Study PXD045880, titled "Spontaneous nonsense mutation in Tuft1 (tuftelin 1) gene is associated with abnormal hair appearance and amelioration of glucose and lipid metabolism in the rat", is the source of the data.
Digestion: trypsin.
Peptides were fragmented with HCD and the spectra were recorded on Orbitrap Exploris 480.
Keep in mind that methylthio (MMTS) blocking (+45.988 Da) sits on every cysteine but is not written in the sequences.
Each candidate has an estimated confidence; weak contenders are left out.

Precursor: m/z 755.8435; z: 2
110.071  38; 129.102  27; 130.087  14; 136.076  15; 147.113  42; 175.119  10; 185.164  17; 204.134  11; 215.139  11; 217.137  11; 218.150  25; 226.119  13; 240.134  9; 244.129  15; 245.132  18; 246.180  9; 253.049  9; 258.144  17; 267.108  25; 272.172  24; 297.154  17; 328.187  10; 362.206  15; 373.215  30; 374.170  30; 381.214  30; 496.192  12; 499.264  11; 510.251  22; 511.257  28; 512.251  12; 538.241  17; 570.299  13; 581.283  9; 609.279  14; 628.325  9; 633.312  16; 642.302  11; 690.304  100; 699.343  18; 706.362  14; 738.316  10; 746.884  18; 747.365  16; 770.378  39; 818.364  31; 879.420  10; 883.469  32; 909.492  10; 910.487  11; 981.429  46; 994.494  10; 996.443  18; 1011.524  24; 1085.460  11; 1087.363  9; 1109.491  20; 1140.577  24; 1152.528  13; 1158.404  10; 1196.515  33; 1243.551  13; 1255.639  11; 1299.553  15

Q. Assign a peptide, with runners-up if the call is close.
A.
1. AATASQYQPACPTR | firm

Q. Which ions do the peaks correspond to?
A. y6 = 690.304, y8 = 981.429, y10 = 1196.515, y7 = 818.364, y3 = 373.215, y9 = 1109.491, b4-18 = 297.154, b3 = 244.129, imm. Y = 136.076, b3-18 = 226.119, b6-18 = 512.251, y1 = 175.119

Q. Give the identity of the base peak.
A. You are looking at y6 at m/z 690.304, which corresponds to the last 6 residues (PACPTR), charge 1+.

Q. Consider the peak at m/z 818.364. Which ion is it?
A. At m/z 818.364: y7, corresponding to the last 7 residues (QPACPTR), charge 1+.